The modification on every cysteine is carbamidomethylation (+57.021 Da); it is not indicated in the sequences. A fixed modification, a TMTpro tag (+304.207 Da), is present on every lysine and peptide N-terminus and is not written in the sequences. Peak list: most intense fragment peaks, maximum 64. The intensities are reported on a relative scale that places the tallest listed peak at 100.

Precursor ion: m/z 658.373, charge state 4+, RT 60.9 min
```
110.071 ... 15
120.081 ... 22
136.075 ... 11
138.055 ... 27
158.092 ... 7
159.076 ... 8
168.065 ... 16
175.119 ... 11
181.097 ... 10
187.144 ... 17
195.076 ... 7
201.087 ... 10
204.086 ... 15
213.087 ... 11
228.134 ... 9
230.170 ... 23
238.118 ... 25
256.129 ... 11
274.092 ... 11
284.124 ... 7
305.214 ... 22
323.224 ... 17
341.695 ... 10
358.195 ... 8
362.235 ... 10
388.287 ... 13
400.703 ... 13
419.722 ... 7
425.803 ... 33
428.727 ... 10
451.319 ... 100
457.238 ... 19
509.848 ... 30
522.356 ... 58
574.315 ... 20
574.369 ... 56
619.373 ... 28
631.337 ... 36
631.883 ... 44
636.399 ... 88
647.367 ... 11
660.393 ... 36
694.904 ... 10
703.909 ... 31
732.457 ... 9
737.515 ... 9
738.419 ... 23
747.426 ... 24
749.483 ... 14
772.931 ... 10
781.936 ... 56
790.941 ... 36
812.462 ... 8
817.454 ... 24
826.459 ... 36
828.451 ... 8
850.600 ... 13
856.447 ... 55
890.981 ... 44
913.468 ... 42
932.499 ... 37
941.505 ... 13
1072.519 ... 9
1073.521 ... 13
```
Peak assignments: 451.319 -> y1 +K; 522.356 -> y2 +A; 636.399 -> y3 +N; 749.483 -> y4 +L; 737.515 -> b1 +K; 850.600 -> b2 +L; 425.803 -> b2^2+; 509.848 -> b4^2+ +PA; 574.369 -> b5^2+ +E; 631.883 -> b6^2+ +N[Deamidated]; 660.393 -> b7^2+ +G; 703.909 -> b8^2+ +S; 747.426 -> b9^2+ +S; 790.941 -> b10^2+ +S; 826.459 -> b11^2+ +A; 890.981 -> b12^2+ +E; 941.505 -> b13^2+ +T; 619.373 -> y3-17; 732.457 -> y4-17; 694.904 -> b8-18^2+; 738.419 -> b9-18^2+; 781.936 -> b10-18^2+; 817.454 -> b11-18^2+; 932.499 -> b13-18^2+; 159.076 -> internal SA; 201.087 -> internal AE; 228.134 -> internal LN; 305.214 -> cleaved tag
Potential peptides:
1. KLPAEN[Deamidated]GSSSAETLNAK (prob. 0.99)
Modified residues: deamidation on N6
Theoretical neutral mass: 2629.4744 Da
Bond coverage: 15 of 16
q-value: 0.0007
Protein: Myosin light chain kinase, smooth muscle (MYLK, Q15746)
Location: 990-1006
Residues the ladder does not order: P3-A4

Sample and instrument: The analysed material came from Homo sapiens. Enzymatic digestion was performed using trypsin. The spectra come from Orbitrap Exploris 480, and fragmentation was by HCD.